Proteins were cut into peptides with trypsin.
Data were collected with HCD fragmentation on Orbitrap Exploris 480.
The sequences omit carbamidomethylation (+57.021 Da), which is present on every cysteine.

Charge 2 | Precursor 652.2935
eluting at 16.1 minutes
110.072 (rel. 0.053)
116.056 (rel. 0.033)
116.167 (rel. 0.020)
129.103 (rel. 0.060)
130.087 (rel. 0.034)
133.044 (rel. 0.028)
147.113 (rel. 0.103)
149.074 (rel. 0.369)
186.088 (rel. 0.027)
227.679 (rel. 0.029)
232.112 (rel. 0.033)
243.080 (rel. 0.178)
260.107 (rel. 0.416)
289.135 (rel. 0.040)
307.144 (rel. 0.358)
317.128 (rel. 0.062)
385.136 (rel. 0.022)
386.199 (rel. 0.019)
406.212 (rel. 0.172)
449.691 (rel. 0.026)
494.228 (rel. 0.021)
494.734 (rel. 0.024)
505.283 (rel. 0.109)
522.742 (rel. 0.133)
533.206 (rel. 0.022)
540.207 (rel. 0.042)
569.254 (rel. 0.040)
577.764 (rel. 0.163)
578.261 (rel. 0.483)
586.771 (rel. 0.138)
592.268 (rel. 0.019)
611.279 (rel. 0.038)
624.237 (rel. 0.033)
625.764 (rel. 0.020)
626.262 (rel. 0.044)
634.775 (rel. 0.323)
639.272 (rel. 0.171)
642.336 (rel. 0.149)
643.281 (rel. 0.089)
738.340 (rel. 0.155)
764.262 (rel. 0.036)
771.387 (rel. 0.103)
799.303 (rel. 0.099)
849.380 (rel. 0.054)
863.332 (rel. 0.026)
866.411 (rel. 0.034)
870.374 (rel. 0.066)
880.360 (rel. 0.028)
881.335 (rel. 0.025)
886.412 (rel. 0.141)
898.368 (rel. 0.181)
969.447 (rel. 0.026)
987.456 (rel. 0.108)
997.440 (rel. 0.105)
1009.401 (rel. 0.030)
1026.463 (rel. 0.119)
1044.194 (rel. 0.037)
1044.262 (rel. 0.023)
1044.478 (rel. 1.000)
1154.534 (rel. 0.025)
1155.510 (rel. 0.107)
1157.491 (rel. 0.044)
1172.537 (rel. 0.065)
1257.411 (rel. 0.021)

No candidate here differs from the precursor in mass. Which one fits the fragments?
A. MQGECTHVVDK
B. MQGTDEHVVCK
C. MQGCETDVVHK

B, that is, MQGTDEHVVCK.

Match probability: 0.99
Fragment annotation: y9 1044.478; y10-NH3^2 578.261; b2 260.107; y2 307.144; b8 898.368; b2-NH3 243.080; y3 406.212; y10-H2O^2 577.764; y5 642.336; y7 886.412; y10^2 586.771; y9^2 522.742; y9-H2O 1026.463; y4 505.283; y8 987.456; y10-NH3 1155.510; b9 997.440; y1 147.113; y6 771.387; b7 799.303; p-H2O^2 643.281; a8 870.374; y10 1172.537; b3 317.128; y1-H2O 129.103; H immonium 110.072; a3 289.135; y1-NH3 130.087; a2 232.112; b8-H2O 880.360; C(cam) immonium 133.044; internal QG 186.088; y8-H2O 969.447; b8^2 449.691; b8-NH3 881.335; y10-H2O 1154.534; y8^2 M+1 494.734; b5 533.206; y8^2 494.228; y6^2 386.199